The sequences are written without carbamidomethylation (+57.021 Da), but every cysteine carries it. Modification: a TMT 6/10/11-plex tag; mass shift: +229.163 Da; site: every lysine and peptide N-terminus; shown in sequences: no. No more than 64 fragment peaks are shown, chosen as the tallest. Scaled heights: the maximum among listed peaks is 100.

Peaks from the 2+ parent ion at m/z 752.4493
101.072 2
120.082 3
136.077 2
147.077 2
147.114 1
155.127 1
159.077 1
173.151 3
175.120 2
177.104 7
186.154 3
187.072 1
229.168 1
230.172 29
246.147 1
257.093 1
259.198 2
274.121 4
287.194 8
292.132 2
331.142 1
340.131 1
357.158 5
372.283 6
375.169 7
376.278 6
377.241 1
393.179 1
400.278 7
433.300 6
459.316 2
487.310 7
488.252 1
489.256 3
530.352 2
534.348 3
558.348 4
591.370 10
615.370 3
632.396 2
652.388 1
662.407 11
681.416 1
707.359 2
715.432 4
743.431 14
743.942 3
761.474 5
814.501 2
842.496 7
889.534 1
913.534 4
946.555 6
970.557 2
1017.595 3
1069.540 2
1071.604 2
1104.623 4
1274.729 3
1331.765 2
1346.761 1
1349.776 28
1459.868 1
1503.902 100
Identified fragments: 376.278 (y1 +K); 433.300 (y2 +G); 534.348 (y3 +T); 591.370 (y4 +G); 662.407 (y5 +A); 761.474 (y6 +V); 889.534 (y7 +Q); 946.555 (y8 +G); 1017.595 (y9 +A); 1104.623 (y10 +S); 287.194 (b1 +G); 400.278 (b2 +L); 487.310 (b3 +S); 558.348 (b4 +A); 615.370 (b5 +G); 743.431 (b6 +Q); 842.496 (b7 +V); 913.534 (b8 +A); 970.557 (b9 +G); 1071.604 (b10 +T); 259.198 (a1); 372.283 (a2); 459.316 (a3); 530.352 (a4); 715.432 (a6); 814.501 (a7); 743.942 (p-NH3^2); 1503.902 (p); 101.072 (imm. Q); 230.172 (intact tag)
First choice: GLSAGQVAGTGK - 99%
Modifications: only the fixed ones; Calculated monoisotopic mass: 1502.8822 Da; Error: +1.2 ppm; Bonds covered: 11 of 11; From protein: Dihydrolipoyllysine-residue succinyltransferase component of 2-oxoglutarate dehydrogenase complex (sucB, P52993); Taxon: Cupriavidus necator

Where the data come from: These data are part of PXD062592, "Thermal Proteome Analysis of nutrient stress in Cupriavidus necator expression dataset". Organism(s): Cupriavidus necator H16. Experimental condition: strain: H16; material: cells. Proteolytic enzyme: trypsin. What were the spectra measured on? Q Exactive. Where isotope peaks gave a fragment's charge, it was converted to its singly charged m/z.